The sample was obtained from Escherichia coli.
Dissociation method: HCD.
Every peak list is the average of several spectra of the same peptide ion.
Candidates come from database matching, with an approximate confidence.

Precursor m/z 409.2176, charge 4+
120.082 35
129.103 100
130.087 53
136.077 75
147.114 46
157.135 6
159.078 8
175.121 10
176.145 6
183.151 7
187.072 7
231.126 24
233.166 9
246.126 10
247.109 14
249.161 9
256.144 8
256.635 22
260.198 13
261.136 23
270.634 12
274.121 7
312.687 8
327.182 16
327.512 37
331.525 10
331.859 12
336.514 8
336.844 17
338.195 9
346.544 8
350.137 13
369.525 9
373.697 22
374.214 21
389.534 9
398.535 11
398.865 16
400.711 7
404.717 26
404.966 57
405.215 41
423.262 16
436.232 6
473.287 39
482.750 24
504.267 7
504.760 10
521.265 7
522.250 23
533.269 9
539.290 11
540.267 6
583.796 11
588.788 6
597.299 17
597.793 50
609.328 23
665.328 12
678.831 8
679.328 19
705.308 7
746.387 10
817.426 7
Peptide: QYKHLFAHGEYIK, probability 0.99
Formula: C78H112N20O19
Theoretical neutral mass: 1632.8413 Da
Bonds covered: 7 of 12
What each peak is: 120.082 -> F immonium; 129.103 -> y1-H2O; 130.087 -> y1-NH3; 136.077 -> Y immonium; 147.114 -> y1; 159.078 -> internal GE-CO; 187.072 -> internal GE; 260.198 -> y2; 270.634 -> b4-NH3++; 274.121 -> b2-H2O; 350.137 -> internal GEY; 373.697 -> y6++; 400.711 -> b6-NH3++; 404.717 -> precursor-H2O++++; 404.966 -> precursor-NH3++++; 405.215 -> precursor-NH3++++ iso1; 423.262 -> y3; 436.232 -> b7-NH3++; 482.750 -> y8++; 504.267 -> b8-H2O++; 504.760 -> b8-NH3++; 533.269 -> b9-NH3++; 539.290 -> y9++; 597.299 -> b10-H2O++; 597.793 -> b10-NH3++; 609.328 -> y5; 678.831 -> b11-H2O++; 679.328 -> b11-NH3++; 746.387 -> y6; 817.426 -> precursor++